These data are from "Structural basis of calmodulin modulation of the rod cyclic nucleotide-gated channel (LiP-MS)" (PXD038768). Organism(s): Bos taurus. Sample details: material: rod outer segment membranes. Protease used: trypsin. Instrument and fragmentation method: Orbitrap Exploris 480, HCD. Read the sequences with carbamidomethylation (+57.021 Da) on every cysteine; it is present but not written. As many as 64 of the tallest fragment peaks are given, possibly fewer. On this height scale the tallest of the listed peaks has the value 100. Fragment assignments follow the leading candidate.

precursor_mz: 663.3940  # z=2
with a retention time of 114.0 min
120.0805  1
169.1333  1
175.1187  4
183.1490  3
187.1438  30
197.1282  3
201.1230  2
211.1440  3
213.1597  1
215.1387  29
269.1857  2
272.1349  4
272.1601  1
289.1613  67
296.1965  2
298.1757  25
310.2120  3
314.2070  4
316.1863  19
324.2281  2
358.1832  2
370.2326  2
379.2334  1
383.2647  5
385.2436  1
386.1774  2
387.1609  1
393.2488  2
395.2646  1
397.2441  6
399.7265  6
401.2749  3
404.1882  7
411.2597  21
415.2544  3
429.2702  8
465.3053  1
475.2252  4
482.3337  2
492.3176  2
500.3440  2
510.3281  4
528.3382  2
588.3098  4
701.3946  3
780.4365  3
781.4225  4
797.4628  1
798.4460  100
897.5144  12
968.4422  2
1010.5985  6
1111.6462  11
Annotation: [(175.1187, "y1"), (289.1613, "y2"), (404.1882, "y3"), (475.2252, "y4"), (588.3098, "y5"), (701.3946, "y6"), (798.4460, "y7"), (399.7265, "y7++"), (897.5144, "y8"), (1010.5985, "y9"), (1111.6462, "y10"), (215.1387, "b2"), (316.1863, "b3"), (429.2702, "b4"), (528.3382, "b5"), (272.1349, "y2-NH3"), (386.1774, "y3-H2O"), (387.1609, "y3-NH3"), (781.4225, "y7-NH3"), (197.1282, "b2-H2O"), (298.1757, "b3-H2O"), (411.2597, "b4-H2O"), (510.3281, "b5-H2O"), (187.1438, "a2"), (401.2749, "a4"), (500.3440, "a5"), (183.1490, "int PL-CO"), (211.1440, "int PL"), (213.1597, "int LV"), (296.1965, "int TLV-H2O"), (310.2120, "int LVP"), (314.2070, "int TLV"), (324.2281, "int PLL"), (395.2646, "int PLLA")]
Proposed peptide: TLTLVPLLAN[Deamidated]NR (prob. 99%)
Molecular formula: C59H104N16O18 | Calculated monoisotopic mass: 1324.7715 Da | Precursor error: +1.5 ppm | Matched intensity: 91% | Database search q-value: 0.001 | Protein match: S-arrestin (SAG, P08168) | Protein's organism: Bos taurus | Neutral mass: 1324.773 Da